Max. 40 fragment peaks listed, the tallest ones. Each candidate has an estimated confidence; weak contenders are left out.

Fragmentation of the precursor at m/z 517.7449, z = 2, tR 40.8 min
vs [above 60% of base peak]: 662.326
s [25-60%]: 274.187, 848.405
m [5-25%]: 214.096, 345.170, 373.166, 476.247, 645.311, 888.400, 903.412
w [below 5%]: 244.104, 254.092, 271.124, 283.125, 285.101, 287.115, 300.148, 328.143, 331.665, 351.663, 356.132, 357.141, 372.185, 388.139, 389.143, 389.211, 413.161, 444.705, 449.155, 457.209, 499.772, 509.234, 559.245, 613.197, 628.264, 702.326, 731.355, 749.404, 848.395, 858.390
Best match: WWWSDVR (prob. 0.99)
PTMs: none | Formula: C51H63N13O11 | Calculated mass: 1033.4770 Da | Mass error: -1.7 ppm | Intensity explained: 72% | Protein: TonB-dependent outer membrane channel HutA (hutA, A0A0H3CA06) | Position in protein: 700-706 | Organism: Caulobacter vibrioides | Cleavage: one end was not made by the enzyme
Fragment assignments:
| m/z | ion |
|---|---|
| 274.187 | y2 |
| 331.665 | y5 2+ |
| 345.170 | a2 |
| 372.185 | y3-NH3 |
| 373.166 | b2 |
| 389.143 | int. WSD |
| 389.211 | y3 |
| 476.247 | y4 |
| 509.234 | precursor-NH3 2+ |
| 559.245 | b3 |
| 628.264 | b4-H2O |
| 662.326 | y5 |
| 848.405 | y6 |

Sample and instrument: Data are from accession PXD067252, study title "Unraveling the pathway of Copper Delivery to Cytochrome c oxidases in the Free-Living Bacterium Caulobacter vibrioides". Organism(s): Caulobacter vibrioides NA1000. Experimental condition: strain: NA1000; material: whole cells. The protease used was trypsin. The spectra were recorded on timsTOF Pro.